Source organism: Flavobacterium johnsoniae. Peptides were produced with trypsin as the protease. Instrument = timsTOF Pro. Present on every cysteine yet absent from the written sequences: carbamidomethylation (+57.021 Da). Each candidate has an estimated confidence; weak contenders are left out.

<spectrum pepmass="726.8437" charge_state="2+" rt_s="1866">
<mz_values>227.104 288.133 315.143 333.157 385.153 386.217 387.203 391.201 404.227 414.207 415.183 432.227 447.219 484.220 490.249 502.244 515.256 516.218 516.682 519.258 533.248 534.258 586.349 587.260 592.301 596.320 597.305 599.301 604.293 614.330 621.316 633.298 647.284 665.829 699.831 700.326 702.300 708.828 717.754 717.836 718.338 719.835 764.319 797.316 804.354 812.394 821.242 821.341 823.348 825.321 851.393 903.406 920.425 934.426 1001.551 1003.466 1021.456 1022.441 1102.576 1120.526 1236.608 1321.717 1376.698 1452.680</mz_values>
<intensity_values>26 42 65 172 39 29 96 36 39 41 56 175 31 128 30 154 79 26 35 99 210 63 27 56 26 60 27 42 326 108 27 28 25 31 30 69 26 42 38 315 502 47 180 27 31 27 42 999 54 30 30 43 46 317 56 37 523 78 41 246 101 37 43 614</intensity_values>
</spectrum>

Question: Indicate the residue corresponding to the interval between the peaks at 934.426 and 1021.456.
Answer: Observed 87.030, residue mass 87.032, matched to serine (S).

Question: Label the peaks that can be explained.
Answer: {"y(4)": 533.248, "y(5) +A": 604.293, "y(6) +C": 764.319, "y(7) +G": 821.341, "y(8) +I": 934.426, "y(9) +S": 1021.456, "y(10) +V": 1120.526, "b(3) +QGF": 333.157, "b(4) +V": 432.227, "b(5) +S": 519.258, "b(9)": 920.425, "y(5)-NH3": 587.260, "b(3)-H2O": 315.143, "b(6)-H2O": 614.330, "b(9)-NH3": 903.406, "a(4)": 404.227, "parent-H2O^2": 717.836, "parent": 1452.680, "internal GFVS": 391.201, "parent-H2O^2 iso1": 718.338}

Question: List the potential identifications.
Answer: QGFVSIGCAPCTR
Probability correct: 99%

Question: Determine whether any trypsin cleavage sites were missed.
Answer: Count: 0.

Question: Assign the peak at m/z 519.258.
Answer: The ion at m/z 519.258 is b(5), corresponding to the first 5 residues (QGFVS), charge 1+.